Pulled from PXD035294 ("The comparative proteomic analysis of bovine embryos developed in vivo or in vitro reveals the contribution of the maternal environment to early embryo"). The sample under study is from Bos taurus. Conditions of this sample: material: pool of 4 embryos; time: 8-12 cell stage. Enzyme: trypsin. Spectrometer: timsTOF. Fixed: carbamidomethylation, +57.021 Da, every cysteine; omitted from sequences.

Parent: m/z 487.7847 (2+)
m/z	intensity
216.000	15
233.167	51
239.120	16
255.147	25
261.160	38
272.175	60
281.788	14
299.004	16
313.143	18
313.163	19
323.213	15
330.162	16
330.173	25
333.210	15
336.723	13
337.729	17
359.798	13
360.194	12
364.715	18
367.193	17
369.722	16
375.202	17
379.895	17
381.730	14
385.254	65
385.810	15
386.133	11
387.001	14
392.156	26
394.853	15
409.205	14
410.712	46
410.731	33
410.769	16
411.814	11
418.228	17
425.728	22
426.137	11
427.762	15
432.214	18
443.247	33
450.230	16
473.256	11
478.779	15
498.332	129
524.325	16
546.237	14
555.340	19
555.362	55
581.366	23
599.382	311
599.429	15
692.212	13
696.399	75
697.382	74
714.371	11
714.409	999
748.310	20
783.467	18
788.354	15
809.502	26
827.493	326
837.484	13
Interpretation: FLDTILPR - confident
Elemental formula: C46H75N11O12 | Calculated monoisotopic mass: 973.5597 Da | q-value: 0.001 | Protein match: Metalloendopeptidase (TLL2, F1MF35) | Protein positions: 316-323 | Species: Bos taurus
Assigned peaks: y6 (714.41); y7 (827.49); y5 (599.38); y4 (498.33); y6-H2O (696.40); y6-NH3 (697.38); y3 (385.25); y2 (272.18); a2 (233.17); b2 (261.16); int. LDTI (443.25); y2-NH3 (255.15); y5-H2O (581.37); int. LDT (330.16); p-H2O++ (478.78)